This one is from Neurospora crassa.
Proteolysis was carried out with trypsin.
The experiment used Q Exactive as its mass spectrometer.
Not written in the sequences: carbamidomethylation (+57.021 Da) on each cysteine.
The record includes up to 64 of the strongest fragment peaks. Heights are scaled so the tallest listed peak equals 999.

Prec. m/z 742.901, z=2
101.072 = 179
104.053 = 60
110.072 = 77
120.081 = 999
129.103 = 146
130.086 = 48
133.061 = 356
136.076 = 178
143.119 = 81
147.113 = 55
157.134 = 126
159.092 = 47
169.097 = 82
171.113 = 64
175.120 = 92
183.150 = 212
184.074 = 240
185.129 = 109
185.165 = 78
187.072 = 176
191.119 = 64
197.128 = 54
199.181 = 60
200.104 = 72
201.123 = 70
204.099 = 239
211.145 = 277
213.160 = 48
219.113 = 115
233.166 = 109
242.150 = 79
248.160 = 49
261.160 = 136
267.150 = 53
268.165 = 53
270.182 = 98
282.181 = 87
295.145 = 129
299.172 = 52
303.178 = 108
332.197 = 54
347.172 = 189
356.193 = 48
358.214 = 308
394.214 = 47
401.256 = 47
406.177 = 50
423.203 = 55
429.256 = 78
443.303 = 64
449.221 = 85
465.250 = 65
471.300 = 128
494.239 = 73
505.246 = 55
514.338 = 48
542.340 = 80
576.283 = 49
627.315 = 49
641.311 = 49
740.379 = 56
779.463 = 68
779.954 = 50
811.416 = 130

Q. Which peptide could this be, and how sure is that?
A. FAQFFVAPLFLAN (99%)

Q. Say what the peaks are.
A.
| m/z | ion |
|---|---|
| 133.061 | y1 +N |
| 204.099 | y2 +A |
| 219.113 | b2 +FA |
| 347.172 | b3 +Q |
| 494.239 | b4 +F |
| 641.311 | b5 +F |
| 740.379 | b6 +V |
| 811.416 | b7 +A |
| 187.072 | y2-NH3 |
| 299.172 | y3-H2O |
| 191.119 | a2 |
| 268.165 | int. VAP |
| 282.181 | int. APL |
| 332.197 | int. FLA |
| 358.214 | int. PLF |
| 394.214 | int. FFV |
| 423.203 | int. QFF |
| 465.250 | int. FFVA |
| 471.300 | int. PLFL |
| 101.072 | immonium Q |
| 120.081 | immonium F |